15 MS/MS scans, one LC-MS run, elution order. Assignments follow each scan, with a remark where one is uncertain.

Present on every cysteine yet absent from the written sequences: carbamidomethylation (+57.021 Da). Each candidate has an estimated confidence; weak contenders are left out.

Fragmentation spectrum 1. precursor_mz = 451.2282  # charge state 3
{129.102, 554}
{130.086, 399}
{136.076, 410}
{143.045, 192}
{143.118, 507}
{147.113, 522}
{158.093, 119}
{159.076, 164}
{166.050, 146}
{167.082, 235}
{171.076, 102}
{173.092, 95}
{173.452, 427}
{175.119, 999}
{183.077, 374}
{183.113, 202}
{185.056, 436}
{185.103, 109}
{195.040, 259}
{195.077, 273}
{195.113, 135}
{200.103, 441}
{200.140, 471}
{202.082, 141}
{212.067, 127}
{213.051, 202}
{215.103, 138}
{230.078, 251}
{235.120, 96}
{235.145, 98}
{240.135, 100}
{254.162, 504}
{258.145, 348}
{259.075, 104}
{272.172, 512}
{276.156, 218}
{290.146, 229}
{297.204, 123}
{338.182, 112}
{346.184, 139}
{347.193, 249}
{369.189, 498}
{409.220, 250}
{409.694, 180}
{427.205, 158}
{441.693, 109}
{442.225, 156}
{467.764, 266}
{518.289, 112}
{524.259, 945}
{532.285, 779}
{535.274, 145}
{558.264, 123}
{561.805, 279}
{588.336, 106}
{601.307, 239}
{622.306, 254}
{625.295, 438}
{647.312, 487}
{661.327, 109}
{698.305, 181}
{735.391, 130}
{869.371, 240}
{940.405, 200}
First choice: no peptide assigned

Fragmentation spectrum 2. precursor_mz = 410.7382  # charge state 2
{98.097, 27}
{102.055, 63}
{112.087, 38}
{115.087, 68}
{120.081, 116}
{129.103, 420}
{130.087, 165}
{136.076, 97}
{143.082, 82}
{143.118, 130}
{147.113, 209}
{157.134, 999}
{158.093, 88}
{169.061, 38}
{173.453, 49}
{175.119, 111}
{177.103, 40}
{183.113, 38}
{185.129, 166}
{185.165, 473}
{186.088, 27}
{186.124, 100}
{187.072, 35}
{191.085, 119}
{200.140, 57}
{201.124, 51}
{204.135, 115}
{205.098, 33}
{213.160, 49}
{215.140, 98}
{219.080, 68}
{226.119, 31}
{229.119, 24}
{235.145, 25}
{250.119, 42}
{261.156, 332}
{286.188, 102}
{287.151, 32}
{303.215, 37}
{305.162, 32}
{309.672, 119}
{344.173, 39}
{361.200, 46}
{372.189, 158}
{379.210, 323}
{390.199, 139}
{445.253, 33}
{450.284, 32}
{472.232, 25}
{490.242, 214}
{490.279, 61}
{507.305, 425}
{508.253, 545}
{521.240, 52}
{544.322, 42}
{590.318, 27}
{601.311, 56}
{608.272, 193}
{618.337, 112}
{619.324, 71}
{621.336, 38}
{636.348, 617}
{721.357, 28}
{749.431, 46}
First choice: ALEGFRK
Est. probability: 0.98
Could also be: none close
Fragment matches: imm. E at 102.06 | imm. R-NH3 at 112.09 | imm. F at 120.08 | y1-H2O+ at 129.10 | y1-NH3+ at 130.09 | y1+ at 147.11 | a2+ at 157.13 | b2+ at 185.13 | y2-NH3+ at 286.19 | y2+ at 303.22 | y5-H2O++ at 309.67 | internal-GFR at 361.20 | y3+ at 450.28 | internal-EGFR at 490.24 | y4-NH3+ at 490.28 | y4+ at 507.31 | y5-H2O+ at 618.34 | y5-NH3+ at 619.32 | y5+ at 636.35 | y6+ at 749.43
Likely co-fragmented peptide: VISMEGGK (2+, m/z 410.72): y2+ at 204.14 | b2+ at 213.16 | y3+ at 261.16 | y4+ at 390.20 | y5+ at 521.24 | y6+ at 608.27 | y7+ at 721.36

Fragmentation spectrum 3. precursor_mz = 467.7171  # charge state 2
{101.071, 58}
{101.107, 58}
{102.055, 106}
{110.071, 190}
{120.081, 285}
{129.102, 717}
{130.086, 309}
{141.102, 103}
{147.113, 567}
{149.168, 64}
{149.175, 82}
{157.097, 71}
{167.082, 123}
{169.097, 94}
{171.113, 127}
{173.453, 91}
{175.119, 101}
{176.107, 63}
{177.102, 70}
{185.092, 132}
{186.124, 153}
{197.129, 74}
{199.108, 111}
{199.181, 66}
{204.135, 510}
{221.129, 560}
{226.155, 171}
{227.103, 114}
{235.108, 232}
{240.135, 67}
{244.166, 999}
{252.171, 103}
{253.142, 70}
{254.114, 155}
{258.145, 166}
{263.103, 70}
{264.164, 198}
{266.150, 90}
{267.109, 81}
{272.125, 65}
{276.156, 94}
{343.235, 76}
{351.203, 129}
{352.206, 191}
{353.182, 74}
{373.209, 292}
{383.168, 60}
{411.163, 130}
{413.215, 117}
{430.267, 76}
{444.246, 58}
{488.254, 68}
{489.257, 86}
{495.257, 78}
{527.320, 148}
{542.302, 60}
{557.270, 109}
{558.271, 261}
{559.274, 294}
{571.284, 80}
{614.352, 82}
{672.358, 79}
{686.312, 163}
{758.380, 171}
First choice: no reliable match

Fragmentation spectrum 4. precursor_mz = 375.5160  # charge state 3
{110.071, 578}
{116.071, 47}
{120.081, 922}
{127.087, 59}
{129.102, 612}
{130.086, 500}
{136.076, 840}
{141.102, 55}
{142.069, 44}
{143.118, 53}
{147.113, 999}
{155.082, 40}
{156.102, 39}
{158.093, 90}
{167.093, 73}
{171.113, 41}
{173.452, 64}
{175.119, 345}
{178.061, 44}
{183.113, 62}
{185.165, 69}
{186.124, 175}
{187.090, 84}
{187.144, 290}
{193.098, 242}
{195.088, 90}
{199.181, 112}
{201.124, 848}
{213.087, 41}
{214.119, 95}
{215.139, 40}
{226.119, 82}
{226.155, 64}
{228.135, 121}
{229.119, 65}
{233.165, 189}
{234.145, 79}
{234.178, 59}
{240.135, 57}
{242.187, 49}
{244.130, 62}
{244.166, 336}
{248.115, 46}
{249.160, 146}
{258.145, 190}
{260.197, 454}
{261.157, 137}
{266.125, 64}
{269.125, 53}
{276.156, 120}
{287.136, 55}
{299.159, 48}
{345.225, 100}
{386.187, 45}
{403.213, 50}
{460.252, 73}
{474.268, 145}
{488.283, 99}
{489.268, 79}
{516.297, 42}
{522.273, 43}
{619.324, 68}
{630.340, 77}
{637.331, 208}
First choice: no reliable match

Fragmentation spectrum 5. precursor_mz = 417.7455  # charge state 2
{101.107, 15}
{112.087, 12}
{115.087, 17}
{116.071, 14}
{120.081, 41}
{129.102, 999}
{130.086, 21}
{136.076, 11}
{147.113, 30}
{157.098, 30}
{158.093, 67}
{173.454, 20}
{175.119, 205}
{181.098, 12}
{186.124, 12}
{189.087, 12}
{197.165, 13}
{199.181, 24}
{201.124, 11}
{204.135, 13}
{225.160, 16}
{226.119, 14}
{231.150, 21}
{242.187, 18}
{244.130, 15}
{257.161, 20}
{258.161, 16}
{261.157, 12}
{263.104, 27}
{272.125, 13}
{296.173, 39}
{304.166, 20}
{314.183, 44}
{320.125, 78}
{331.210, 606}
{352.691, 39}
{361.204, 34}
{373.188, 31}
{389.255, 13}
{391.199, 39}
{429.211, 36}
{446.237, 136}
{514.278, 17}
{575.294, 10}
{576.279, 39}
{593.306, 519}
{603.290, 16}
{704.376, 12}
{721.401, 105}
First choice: IKFDGVR
Est. probability: 0.90
Could also be: none close
Fragment matches: imm. K at 101.11 | imm. R-NH3 at 112.09 | imm. F at 120.08 | internal-GV-CO at 129.10 | internal-GV at 157.10 | y1-NH3+ at 158.09 | y1+ at 175.12 | b2-NH3+ at 225.16 | b2+ at 242.19 | b4-NH3++ at 244.13 | y2-NH3+ at 257.16 | internal-FD at 263.10 | internal-DGV at 272.13 | y3-NH3+ at 314.18 | internal-FDG at 320.13 | y3+ at 331.21 | y6-NH3++ at 352.69 | y6++ at 361.20 | b3+ at 389.26 | internal-KFD at 391.20 | y4-NH3+ at 429.21 | y4+ at 446.24 | y5-H2O+ at 575.29 | y5-NH3+ at 576.28 | y5+ at 593.31 | y6-NH3+ at 704.38 | y6+ at 721.40

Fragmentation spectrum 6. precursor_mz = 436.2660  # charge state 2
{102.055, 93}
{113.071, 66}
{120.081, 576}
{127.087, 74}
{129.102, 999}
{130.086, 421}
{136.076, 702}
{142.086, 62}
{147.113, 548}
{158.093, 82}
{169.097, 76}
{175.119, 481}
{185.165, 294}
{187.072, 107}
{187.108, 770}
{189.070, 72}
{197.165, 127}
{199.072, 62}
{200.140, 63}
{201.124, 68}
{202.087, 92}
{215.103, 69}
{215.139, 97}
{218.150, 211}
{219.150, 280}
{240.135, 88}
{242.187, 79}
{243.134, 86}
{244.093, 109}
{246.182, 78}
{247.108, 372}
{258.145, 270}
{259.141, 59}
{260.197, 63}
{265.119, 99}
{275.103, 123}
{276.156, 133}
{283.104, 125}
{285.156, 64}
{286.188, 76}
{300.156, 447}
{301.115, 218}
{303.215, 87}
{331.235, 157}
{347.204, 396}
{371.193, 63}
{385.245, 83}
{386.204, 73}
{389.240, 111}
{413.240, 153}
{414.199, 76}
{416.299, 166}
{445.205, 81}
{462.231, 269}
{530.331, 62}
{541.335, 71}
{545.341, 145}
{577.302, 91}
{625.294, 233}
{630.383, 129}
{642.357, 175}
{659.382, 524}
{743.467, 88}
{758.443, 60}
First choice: IVEGNLVK
Est. probability: 0.90
Could also be: none close
Fragment matches: imm. E at 102.06 | y1-H2O+ at 129.10 | y1-NH3+ at 130.09 | y1+ at 147.11 | a2+ at 185.17 | y2+ at 246.18 | y5+ at 530.33 | y7+ at 758.44

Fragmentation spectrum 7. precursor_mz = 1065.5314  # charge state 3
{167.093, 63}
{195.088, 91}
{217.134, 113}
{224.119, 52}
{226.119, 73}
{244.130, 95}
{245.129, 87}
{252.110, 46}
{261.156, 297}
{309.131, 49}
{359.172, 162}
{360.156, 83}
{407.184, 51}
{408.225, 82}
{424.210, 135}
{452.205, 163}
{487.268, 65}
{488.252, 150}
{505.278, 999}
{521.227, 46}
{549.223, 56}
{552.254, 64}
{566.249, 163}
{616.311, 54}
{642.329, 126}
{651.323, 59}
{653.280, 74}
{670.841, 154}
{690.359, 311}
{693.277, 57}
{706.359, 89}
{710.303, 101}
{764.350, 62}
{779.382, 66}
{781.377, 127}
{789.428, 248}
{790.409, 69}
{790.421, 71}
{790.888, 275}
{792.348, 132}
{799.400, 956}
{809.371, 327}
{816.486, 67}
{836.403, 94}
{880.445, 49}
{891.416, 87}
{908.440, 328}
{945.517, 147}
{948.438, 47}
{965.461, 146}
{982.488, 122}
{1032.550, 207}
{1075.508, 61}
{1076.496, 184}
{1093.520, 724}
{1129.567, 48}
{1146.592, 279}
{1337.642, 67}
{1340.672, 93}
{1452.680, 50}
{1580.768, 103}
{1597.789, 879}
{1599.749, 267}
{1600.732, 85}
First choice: no peptide assigned

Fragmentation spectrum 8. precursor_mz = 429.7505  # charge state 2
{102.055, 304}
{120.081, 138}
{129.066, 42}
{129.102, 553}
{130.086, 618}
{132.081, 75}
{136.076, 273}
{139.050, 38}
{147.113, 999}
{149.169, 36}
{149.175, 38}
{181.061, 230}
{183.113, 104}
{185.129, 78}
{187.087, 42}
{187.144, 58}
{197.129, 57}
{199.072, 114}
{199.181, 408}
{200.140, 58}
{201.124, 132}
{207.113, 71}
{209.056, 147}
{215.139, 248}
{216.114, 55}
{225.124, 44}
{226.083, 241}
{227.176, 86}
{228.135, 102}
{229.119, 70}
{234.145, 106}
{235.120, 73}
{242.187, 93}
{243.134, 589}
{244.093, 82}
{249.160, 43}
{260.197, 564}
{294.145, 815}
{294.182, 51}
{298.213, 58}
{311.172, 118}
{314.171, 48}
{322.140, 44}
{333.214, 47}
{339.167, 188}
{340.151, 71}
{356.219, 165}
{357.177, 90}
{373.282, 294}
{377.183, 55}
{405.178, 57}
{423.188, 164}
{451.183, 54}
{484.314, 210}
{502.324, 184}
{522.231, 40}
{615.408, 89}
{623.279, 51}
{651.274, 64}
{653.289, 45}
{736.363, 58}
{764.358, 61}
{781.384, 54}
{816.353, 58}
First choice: ENLELLK
Est. probability: 0.45
Could also be: ENIELLK 0.45
Mass alone cannot separate the I and L versions.
Fragment matches (first sequence): a1+ at 102.06 | y1-H2O+ at 129.10 | y1-NH3+ at 130.09 | y1+ at 147.11 | internal-LL-CO at 199.18 | internal-NL-CO at 200.14 | internal-LE-CO at 215.14 | internal-LE-H2O at 225.12 | b2-H2O+ at 226.08 | internal-LL at 227.18 | internal-NL at 228.14 | y2-H2O+ at 242.19 | internal-LE at 243.13 | b2+ at 244.09 | y2+ at 260.20 | b3-H2O+ at 339.17 | b3-NH3+ at 340.15 | internal-LEL at 356.22 | b3+ at 357.18 | y3+ at 373.28 | y4-H2O+ at 484.31 | y4+ at 502.32 | y5+ at 615.41

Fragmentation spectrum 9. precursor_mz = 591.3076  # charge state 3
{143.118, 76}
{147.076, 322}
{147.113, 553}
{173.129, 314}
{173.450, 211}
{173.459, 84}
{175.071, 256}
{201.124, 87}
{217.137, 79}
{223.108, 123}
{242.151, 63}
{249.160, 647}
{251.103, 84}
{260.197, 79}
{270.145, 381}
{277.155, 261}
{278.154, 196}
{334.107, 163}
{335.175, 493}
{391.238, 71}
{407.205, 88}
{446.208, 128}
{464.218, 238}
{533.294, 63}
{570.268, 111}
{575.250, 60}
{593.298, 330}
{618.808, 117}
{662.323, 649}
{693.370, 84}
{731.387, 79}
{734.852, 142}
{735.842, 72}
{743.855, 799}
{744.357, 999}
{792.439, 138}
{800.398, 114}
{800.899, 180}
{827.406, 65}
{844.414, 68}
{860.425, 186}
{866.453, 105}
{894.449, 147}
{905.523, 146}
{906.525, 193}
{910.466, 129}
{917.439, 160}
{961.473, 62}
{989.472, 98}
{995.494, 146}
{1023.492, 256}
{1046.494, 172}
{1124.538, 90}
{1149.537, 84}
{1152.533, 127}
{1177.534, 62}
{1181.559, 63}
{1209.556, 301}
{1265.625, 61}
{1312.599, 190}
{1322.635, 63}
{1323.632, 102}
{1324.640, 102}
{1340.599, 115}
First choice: unassigned

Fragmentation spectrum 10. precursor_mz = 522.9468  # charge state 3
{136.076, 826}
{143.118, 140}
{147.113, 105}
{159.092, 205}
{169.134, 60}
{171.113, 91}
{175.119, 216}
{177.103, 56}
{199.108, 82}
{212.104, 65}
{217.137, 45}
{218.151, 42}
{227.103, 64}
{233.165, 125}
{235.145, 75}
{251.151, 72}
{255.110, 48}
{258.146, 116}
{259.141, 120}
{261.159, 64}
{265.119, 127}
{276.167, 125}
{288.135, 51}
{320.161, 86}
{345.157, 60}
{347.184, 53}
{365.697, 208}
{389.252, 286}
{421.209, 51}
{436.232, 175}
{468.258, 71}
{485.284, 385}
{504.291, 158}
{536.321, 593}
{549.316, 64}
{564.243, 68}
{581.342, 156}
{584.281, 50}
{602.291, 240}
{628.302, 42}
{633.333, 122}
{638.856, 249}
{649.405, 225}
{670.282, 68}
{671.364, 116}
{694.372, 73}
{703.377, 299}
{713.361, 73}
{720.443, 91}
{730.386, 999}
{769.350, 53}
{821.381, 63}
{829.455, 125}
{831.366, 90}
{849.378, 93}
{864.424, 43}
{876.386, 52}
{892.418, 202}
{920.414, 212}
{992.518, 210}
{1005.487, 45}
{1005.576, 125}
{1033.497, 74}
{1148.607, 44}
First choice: LGFTGVYVPESNRK
Est. probability: 0.98
Could also be: none close
Fragment matches: imm. Y at 136.08 | a2+ at 143.12 | y1+ at 147.11 | b2+ at 171.11 | internal-TGV at 258.15 | internal-GVY at 320.16 | y6++ at 365.70 | internal-TGVY at 421.21 | y4+ at 504.29 | internal-PESNR at 584.28 | y5+ at 633.33 | y6-NH3+ at 713.36 | y6+ at 730.39 | y7+ at 829.46 | y8+ at 992.52 | y10+ at 1148.61
Likely co-fragmented peptide: YEDRPSTALFITR (3+, m/z 523.61): y1+ at 175.12 | y2+ at 276.17 | y3+ at 389.25 | y4+ at 536.32 | b4+ at 564.24 | y5+ at 649.41 | y6+ at 720.44 | b7+ at 849.38 | b8+ at 920.41 | y9+ at 1005.58 | b9+ at 1033.50

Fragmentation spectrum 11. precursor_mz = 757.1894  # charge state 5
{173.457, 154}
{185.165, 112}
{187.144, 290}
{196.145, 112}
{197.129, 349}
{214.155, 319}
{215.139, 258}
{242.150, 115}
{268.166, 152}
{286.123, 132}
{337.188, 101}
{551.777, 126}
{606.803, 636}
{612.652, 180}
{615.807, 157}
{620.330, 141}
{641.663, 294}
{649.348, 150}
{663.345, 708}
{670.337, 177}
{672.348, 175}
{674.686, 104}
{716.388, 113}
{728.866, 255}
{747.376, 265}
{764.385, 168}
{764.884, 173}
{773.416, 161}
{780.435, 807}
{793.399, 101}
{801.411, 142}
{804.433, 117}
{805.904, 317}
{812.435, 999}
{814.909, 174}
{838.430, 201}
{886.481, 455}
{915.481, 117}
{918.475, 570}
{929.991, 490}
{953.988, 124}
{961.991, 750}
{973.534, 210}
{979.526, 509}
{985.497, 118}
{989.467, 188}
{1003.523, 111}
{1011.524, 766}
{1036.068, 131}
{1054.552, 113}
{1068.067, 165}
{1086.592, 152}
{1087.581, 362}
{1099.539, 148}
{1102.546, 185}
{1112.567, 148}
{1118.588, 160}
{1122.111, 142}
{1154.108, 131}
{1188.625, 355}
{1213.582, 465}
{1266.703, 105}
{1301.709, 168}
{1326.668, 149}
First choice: none found

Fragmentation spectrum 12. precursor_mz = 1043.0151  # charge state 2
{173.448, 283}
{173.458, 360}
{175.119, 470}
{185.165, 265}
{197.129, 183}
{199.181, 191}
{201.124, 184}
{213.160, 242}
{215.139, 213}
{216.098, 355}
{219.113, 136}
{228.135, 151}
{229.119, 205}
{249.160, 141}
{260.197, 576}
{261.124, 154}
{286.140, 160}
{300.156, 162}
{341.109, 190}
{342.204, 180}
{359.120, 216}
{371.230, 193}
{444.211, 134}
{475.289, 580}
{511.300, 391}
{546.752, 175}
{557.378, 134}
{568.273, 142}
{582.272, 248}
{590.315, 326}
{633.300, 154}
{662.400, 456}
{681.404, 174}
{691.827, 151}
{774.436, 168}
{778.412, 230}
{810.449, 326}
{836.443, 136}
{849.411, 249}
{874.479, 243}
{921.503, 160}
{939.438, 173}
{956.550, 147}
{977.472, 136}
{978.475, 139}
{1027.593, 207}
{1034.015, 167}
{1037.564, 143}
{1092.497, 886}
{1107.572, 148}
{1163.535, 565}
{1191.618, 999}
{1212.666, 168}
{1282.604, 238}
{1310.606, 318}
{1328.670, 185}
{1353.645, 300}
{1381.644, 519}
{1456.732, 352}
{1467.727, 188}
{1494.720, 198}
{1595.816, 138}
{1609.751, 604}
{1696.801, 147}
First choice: no confident match
Seems to contain ions of: YGITREEQDAFALDSQLK (2+, m/z 1042.52): y2+ at 260.20 | y4+ at 475.29 | y5+ at 590.32 | y7+ at 774.44 | b7+ at 849.41 | y8+ at 921.50 | b8+ at 977.47 | b9+ at 1092.50 | y10+ at 1107.57 | b10+ at 1163.54 | b11+ at 1310.61 | b12+ at 1381.64 | b13+ at 1494.72 | b14+ at 1609.75

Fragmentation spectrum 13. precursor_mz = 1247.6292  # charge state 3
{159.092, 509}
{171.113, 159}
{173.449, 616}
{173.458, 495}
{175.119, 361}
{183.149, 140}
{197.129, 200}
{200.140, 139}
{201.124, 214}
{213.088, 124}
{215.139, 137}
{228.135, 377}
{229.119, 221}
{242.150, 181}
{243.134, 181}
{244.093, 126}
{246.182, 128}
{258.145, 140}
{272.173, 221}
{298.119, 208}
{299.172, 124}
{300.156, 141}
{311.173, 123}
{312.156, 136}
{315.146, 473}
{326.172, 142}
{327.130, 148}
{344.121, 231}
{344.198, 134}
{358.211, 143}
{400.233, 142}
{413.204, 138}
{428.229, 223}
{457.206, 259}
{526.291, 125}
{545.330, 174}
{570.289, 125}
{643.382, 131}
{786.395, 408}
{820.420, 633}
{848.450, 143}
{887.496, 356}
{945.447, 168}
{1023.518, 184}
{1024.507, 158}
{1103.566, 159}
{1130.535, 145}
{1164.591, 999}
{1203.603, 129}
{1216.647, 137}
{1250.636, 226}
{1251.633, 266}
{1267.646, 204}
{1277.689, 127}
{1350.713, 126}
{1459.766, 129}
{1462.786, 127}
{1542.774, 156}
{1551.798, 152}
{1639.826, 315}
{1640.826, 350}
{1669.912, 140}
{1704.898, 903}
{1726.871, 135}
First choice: none found

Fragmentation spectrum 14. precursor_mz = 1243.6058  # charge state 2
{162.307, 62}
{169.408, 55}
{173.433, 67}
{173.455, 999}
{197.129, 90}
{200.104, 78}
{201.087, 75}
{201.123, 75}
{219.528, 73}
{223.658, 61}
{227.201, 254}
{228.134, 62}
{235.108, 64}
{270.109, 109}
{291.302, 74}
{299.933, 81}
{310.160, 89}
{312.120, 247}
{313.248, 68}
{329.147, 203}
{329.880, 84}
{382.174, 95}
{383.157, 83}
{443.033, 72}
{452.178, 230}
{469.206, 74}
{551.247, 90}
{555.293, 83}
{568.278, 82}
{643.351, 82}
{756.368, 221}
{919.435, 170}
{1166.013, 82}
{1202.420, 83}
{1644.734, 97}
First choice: unknown

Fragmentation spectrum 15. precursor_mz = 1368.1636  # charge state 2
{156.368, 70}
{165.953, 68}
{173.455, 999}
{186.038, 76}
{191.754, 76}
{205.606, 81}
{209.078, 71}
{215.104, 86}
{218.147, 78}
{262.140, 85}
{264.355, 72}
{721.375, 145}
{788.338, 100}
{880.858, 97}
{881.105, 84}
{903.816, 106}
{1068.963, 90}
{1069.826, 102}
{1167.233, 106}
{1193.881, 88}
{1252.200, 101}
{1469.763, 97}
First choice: unidentified

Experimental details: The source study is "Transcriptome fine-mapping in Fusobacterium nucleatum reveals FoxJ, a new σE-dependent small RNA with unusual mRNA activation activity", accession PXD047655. The material is from Fusobacterium nucleatum subsp. nucleatum ATCC 23726. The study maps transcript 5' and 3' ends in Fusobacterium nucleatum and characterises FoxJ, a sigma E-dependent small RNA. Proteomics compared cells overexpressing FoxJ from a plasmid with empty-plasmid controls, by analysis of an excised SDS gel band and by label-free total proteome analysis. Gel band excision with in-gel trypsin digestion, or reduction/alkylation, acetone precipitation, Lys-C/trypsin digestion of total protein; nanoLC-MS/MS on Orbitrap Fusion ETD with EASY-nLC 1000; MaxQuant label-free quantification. Recorded for this sample: strain: ATCC 23726; material: cells; genome: NZ_CP028109.1. The enzyme used for digestion was trypsin. Instrument: Orbitrap Fusion; fragmentation: HCD.